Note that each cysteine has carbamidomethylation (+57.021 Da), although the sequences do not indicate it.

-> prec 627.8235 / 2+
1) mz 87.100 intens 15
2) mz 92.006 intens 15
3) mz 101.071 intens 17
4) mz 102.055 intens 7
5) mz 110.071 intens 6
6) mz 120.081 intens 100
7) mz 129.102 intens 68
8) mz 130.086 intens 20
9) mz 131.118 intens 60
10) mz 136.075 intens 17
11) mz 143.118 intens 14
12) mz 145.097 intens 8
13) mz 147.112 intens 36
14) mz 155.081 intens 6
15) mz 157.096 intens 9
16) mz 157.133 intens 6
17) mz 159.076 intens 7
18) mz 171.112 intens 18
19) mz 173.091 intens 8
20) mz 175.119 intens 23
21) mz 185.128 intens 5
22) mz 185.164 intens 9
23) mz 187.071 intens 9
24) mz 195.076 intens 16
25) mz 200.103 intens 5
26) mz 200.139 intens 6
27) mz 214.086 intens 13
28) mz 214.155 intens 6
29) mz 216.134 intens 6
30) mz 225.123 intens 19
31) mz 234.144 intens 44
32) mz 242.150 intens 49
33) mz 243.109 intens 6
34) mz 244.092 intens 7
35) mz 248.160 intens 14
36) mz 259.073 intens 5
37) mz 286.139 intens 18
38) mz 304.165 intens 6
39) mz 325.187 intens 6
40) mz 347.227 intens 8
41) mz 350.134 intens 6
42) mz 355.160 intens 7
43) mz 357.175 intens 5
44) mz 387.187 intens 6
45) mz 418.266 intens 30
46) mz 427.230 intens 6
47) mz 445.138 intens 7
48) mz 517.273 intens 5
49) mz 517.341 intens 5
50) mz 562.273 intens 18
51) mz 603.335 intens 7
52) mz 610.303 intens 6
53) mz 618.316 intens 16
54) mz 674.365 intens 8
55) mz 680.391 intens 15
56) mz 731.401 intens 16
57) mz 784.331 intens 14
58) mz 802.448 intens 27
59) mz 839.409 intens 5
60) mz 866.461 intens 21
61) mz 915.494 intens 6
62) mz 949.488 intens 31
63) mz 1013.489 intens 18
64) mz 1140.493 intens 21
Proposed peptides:
#1 LQM(ox)GEYVALSK, probability 0.99
PTMs: oxidation on M3
Formula: C55H91N13O18S
Calculated mass: 1253.6326 Da
Matched intensity: 41%
Cleavages seen: 8 of 10
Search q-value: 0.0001
Ion assignments:
101.071 Imm-Q
102.055 Imm-E
129.102 y1-H2O
130.086 y1-NH3
136.075 Imm-Y
147.112 y1
214.155 a2
216.134 y2-H2O
225.123 b2-NH3
234.144 y2
242.150 b2
325.187 b3-CH4SO
347.227 y3
350.134 int. GEY
418.266 y4
517.341 y5
562.273 y10-H2O++
680.391 y6
866.461 y8
1013.489 y9

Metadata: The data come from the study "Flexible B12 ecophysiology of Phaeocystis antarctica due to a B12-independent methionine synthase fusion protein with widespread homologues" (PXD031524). Source organism: Phaeocystis antarctica. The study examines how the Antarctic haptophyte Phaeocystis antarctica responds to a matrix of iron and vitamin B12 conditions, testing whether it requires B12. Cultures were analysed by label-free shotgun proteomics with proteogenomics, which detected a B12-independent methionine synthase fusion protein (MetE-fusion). The protease used was trypsin. Acquisition was done on Q Exactive.